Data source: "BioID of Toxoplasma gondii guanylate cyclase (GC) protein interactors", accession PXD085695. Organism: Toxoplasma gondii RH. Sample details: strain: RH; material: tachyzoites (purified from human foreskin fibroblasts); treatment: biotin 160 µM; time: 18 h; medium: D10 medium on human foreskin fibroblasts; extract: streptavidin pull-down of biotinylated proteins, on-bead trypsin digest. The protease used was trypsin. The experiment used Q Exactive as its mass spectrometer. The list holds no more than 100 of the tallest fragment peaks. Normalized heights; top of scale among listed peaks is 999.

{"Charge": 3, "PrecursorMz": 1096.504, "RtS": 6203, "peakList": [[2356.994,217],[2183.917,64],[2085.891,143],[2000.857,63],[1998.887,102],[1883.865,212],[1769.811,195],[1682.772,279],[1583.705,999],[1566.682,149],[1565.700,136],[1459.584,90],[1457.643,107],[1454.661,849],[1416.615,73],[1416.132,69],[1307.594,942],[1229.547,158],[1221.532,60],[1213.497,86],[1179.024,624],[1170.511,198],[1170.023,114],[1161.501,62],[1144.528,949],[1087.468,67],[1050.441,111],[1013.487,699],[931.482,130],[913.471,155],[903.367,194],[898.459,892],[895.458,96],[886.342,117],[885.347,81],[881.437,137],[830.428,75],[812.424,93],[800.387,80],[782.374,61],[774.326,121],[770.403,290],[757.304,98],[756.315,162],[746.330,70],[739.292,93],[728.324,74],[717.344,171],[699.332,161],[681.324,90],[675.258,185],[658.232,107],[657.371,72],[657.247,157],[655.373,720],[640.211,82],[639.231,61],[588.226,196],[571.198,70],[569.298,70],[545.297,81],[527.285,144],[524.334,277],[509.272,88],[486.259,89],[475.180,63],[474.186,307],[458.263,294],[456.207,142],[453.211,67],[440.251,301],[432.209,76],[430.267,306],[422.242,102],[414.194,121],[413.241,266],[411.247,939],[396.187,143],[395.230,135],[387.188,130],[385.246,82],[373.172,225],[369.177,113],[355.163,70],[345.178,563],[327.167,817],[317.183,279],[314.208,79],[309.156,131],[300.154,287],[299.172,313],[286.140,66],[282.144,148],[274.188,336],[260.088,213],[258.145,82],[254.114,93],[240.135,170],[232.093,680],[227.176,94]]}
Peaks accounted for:
int(LL) 227.176
b3 232.093
int(GSL-H2O) 240.135
int(GSL) 258.145
int(SGD) 260.088
y2 274.188
int(GDL) 286.140
int(SLL) 314.208
a4 317.183
b4-H2O 327.167
b4 345.178
int(LSGD) 373.172
int(GDLT) 387.188
y3 411.247
a5 430.267
b5-H2O 440.251
b5 458.263
int(PSSSD) 474.186
y4 524.334
b6-H2O 527.285
b6 545.297
int(PSSSDN) 588.226
y5 655.373
b8-H2O 699.332
b8 717.344
y6 770.403
b9-H2O 812.424
b9 830.428
y7-NH3 881.437
y7 898.459
b10-H2O 913.471
b10 931.482
y8 1013.487
y9 1144.528
y20-H2O^2 1170.023
y20-NH3^2 1170.511
y20^2 1179.024
y21^2 1229.547
y10 1307.594
y11 1454.661
y12-H2O 1565.700
y12-NH3 1566.682
y12 1583.705
y13 1682.772
y14 1769.811
y15 1883.865
y16 1998.887
y17 2085.891
Call: SGSLLSGDLTPSSSDNSVEFYMDQDMIHVR [0.99]
Modifications: none | Formula: C138H215N37O52S2 | Bond coverage: 23 of 29 | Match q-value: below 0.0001 | From protein: Eukaryotic translation initiation factor 3 subunit L (BN1205_020700, B9PFX5) | Position in protein: 529-558 | Organism: Toxoplasma gondii | Precursor neutral mass: 3286.490 Da